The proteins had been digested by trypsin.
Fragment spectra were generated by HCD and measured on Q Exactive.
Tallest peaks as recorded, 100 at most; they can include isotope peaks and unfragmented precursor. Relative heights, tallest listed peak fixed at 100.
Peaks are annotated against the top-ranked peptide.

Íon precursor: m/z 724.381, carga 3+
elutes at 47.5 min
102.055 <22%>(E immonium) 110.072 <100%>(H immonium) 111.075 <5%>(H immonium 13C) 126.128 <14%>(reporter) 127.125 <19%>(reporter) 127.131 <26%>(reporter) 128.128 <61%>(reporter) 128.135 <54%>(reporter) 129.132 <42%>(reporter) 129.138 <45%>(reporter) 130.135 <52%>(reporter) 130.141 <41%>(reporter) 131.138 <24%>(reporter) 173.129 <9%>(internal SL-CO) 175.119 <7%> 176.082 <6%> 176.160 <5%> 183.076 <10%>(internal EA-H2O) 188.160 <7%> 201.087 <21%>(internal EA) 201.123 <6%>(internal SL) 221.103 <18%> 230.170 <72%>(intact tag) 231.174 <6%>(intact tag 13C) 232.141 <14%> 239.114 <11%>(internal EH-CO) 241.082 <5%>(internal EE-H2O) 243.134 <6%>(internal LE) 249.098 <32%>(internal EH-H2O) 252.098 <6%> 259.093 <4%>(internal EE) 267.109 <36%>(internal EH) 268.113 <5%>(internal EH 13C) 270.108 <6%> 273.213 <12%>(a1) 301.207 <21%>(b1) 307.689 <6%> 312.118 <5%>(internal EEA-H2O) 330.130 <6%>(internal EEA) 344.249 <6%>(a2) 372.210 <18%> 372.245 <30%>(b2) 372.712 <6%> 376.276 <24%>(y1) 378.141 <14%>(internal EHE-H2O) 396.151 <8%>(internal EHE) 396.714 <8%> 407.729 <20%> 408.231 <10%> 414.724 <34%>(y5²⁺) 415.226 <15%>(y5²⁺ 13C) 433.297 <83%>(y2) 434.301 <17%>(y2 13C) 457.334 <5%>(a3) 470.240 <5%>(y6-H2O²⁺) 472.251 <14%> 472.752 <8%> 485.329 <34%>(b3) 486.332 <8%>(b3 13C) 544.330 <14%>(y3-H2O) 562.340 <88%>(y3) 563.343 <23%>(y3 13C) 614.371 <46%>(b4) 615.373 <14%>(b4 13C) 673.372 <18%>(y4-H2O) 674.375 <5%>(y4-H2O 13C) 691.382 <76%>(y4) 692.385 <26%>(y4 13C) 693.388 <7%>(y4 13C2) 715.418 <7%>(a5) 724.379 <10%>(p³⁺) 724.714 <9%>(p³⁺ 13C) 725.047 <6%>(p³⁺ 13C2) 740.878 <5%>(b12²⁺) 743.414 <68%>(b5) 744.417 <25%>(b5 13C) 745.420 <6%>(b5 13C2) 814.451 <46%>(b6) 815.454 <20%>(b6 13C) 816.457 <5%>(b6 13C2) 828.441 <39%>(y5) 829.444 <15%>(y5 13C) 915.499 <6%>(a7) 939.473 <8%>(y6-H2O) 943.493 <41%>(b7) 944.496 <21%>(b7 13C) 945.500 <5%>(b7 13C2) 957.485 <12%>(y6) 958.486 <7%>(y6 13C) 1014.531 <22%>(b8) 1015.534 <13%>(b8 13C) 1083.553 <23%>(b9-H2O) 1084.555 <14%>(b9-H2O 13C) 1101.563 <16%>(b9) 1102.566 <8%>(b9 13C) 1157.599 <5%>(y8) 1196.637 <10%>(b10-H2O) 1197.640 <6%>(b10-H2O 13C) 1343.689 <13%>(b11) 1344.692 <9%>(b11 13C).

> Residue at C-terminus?
Lysine, written K.

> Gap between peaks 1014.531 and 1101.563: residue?
The gap comes to 87.032. The residue that fits is serine (S), residue mass 87.032.

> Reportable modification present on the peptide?
Yes. To be listed: a TMT 6/10/11-plex tag on the N-terminus and a TMT 6/10/11-plex tag on K16.

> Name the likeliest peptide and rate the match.
(tmt)-AALEEAEASLEHEEGK(tmt), confident

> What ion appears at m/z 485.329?
m/z 485.329 = b3; the first 3 residues (AAL), charge 1+.

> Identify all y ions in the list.
y1, y2, y3, y4, y5, y6 and y8.

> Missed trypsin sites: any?
No, none.